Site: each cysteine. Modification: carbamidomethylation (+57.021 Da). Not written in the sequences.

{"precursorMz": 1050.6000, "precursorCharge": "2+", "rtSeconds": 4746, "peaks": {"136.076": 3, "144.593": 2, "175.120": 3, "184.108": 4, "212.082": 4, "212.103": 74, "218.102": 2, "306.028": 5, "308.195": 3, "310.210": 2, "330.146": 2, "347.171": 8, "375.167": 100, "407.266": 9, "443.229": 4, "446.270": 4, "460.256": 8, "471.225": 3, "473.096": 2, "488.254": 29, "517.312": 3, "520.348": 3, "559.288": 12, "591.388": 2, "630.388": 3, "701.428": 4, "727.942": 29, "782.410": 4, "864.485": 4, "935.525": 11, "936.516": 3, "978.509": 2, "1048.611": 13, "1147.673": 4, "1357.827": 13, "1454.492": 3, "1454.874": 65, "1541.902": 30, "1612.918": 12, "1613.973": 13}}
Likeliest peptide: (+26.02)-ANYLASPPLVIAYAIAGTIR, 90%
Modified residues: an acetaldehyde adduct on the N-terminus
Calculated mass: 2099.1779 Da
Protein match: Cytoplasmic aconitate hydratase (ACO1, P21399)
Precursor neutral mass: 2099.185 Da
Peak identities:
136.08  imm Y
175.12  y1
184.11  a2
212.10  b2
308.20  int PPL
310.21  int PLV
347.17  a3
375.17  b3
407.27  int PPLV
446.27  y4
460.26  a4
471.23  b4-17
488.25  b4
517.31  y5
520.35  int PPLVI
559.29  b5
591.39  int PPLVIA
630.39  y6
701.43  y7
727.94  y14(2+)
864.49  y8
935.53  y9
1048.61  y10
1147.67  y11
1357.83  y13
1454.87  y14
1541.90  y15
1612.92  y16

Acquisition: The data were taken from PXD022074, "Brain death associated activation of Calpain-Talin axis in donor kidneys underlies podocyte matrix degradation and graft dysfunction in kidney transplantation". This sample is of Homo sapiens origin. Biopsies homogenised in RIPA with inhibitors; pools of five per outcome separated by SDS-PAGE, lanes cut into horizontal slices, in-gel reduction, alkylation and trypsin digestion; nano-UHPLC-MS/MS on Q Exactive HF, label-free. Sample conditions: run type: fraction series; material: kidney cortex biopsy, pooled; fraction: gel slice 08. Proteolysis: trypsin. Instrument used: Q Exactive HF.